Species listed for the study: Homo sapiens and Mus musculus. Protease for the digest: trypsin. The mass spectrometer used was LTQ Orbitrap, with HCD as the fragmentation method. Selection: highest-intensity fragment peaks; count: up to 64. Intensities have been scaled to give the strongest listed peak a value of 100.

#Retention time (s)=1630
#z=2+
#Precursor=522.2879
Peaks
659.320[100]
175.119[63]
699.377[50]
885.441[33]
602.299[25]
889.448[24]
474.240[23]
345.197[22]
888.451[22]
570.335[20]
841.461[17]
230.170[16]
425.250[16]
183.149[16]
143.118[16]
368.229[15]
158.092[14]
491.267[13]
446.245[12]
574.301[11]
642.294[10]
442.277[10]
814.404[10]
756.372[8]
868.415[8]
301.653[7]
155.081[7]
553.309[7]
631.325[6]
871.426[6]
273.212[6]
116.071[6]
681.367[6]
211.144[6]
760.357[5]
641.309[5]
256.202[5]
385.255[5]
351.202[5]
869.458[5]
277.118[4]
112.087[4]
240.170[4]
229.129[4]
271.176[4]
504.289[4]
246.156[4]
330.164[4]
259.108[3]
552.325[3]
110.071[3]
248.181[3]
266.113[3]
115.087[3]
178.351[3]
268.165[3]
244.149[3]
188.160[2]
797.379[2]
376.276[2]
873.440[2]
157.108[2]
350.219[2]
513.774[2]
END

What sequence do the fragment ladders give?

Precursor m/z = 522.2879, charge = 2+, neutral mass = 1042.561 Da.

y ions in order from the C-terminus, measured from water plus a proton (19.018):
y1 175.119: +156.101 = R
y3 385.255: +210.136 = maybe L/I + P; order not shown
y4 442.277: +57.022 = G
y5 570.335: +128.058 = Q
y6 699.377: +129.042 = E
Gap from the last y ion to MH+: 344.19 = D with the terminal +229.16

b series (read from the N-terminus; start 1.007, a proton):
b1 345.197: +344.190 = D with the terminal +229.16
b2 474.240: +129.043 = E
b3 602.299: +128.059 = Q
b4 659.320: +57.021 = G
b5 756.372: +97.052 = P
b6 869.458: +113.086 = L/I
What is left from the last b ion to MH+ less water: 156.10 = R

matched_peptide = [+229.1629]-DEQGPIR; calculated_mass = 1042.561 Da. The masses do not tell L from I, so that choice is not read from the ladders.

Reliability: confident, 99%
Assignments: 112.087 [Imm-R-NH3], 155.081 [int(GP)], 157.108 [y1-H2O], 158.092 [y1-NH3], 175.119 [y1], 183.149 [int(PI-CO)], 211.144 [int(PI)], 230.170 [intact tag], 268.165 [int(GPI)], 271.176 [y2-NH3], 345.197 [b1], 368.229 [y3-NH3], 385.255 [y3], 425.250 [y4-NH3], 442.277 [y4], 446.245 [a2], 474.240 [b2], 513.774 [p-NH3^2+], 553.309 [y5-NH3], 570.335 [y5], 574.301 [a3], 602.299 [b3], 631.325 [a4], 641.309 [b4-H2O], 642.294 [b4-NH3], 659.320 [b4], 681.367 [y6-H2O], 699.377 [y6], 756.372 [b5], 841.461 [a6], 869.458 [b6]